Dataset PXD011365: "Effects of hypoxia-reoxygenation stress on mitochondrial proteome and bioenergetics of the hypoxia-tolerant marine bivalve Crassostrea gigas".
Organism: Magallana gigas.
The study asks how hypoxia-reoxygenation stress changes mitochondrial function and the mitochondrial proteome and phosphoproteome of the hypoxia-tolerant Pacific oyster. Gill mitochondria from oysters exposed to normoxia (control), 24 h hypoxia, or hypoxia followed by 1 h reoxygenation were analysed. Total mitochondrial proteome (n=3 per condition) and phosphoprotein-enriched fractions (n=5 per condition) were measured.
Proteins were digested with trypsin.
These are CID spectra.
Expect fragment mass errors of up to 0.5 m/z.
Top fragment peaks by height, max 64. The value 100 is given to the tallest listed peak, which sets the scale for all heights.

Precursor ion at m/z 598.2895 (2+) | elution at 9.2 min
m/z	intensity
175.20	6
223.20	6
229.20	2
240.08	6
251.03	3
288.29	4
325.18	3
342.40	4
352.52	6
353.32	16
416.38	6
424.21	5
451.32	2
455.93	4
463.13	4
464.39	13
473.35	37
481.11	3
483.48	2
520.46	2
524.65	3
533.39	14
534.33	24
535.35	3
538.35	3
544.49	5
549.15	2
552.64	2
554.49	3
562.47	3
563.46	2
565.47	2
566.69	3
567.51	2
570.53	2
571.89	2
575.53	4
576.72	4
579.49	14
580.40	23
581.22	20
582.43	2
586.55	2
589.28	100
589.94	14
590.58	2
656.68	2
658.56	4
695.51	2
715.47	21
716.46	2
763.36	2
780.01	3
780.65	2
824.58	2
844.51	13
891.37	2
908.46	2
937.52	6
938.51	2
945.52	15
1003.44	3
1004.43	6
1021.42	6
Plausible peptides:
1. SYTEGNQQIR (confidence 99%)
Modified residues: none
Formula: C49H78N16O19
Theoretical neutral mass: 1194.5629 Da
Precursor error: +1.3 ppm
Cleavages seen: 8 of 9
Source protein: ADAM10 endopeptidase (CGI_10004989, K1PX12)
Species: Magallana gigas
Labelled peaks: 175.20 -> y(1), 223.20 -> a(2), 288.29 -> y(2), 416.38 -> y(3), 464.39 -> y(8)-H2O 2+, 473.35 -> y(8) 2+, 538.35 -> b(5), 544.49 -> y(4), 589.28 -> precursor-H2O 2+, 658.56 -> y(5), 715.47 -> y(6), 716.46 -> y(6) 13C, 763.36 -> b(7)-NH3, 844.51 -> y(7), 891.37 -> b(8)-NH3, 908.46 -> b(8), 945.52 -> y(8), 1003.44 -> b(9)-H2O, 1004.43 -> b(9)-NH3